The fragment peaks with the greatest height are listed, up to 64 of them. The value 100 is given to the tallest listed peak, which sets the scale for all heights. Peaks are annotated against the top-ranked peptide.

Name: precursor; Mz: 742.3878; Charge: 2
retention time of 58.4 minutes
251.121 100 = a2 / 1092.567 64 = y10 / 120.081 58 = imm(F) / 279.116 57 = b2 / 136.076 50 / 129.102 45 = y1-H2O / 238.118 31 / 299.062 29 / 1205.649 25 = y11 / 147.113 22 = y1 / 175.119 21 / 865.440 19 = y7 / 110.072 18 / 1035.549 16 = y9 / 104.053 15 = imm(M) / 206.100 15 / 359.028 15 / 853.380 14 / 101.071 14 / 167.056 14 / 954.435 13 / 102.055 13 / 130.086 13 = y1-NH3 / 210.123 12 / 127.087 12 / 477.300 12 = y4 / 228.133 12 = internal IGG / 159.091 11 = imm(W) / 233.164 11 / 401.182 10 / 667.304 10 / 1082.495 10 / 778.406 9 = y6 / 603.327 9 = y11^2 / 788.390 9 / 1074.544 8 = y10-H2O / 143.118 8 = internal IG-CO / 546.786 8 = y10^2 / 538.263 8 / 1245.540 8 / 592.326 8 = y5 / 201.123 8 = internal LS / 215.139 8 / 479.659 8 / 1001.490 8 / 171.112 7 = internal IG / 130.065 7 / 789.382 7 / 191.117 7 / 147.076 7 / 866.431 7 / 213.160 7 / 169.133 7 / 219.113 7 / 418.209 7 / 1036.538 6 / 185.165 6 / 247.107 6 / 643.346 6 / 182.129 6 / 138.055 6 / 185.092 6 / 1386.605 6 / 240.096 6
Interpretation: MFIGGLSWDTTKK
Chance of being right: 99%
Modified residues: none
Cleavages seen: 8 of 12
From protein: Heterogeneous nuclear ribonucleoprotein D0 (HNRNPD, Q14103)
Residues: 99-111
Measured neutral mass: 1482.761 Da

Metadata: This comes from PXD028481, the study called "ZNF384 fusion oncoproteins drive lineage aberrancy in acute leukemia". Sample: Homo sapiens. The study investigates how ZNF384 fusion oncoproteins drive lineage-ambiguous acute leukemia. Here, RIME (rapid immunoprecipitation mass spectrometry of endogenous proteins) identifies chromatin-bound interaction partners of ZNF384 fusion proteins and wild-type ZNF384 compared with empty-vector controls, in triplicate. Experimental condition: extract: RIME chromatin immunoprecipitation. The proteins had been digested by trypsin. Instrument used: Q Exactive. Fragmentation used: HCD.